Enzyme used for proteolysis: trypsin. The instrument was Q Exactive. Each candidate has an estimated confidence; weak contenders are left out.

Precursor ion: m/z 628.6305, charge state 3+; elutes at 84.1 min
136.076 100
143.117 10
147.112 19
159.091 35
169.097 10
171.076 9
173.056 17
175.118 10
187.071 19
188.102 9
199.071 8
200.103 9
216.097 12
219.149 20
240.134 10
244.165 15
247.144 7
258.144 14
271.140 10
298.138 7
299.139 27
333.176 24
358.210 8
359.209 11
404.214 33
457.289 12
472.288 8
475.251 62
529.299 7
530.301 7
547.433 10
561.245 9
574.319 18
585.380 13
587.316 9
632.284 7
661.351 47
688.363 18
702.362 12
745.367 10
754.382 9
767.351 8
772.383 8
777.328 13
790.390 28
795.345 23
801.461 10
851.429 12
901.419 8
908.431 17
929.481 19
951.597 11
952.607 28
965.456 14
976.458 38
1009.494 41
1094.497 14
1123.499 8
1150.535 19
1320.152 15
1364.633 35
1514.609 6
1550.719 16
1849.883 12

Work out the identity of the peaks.
Imm-Y 136.076, y1 147.112, GE internal 187.071, AAG internal 200.103, y2-H2O 258.144, y3 333.176, y4 404.214, y5 475.251, b4 561.245, y6 574.319, PYHSF internal 632.284, y7 661.351, PYHSFI internal 745.367, b14-H2O²⁺ 767.351, y8-H2O 772.383, b6-H2O 777.328, y8 790.390, b6 795.345, y9-H2O 901.419, b7 908.431, b8 965.456, y10 976.458, b9 1094.497

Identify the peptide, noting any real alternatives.
YPYHSFIGEESVAAGEK
Conf.: 0.99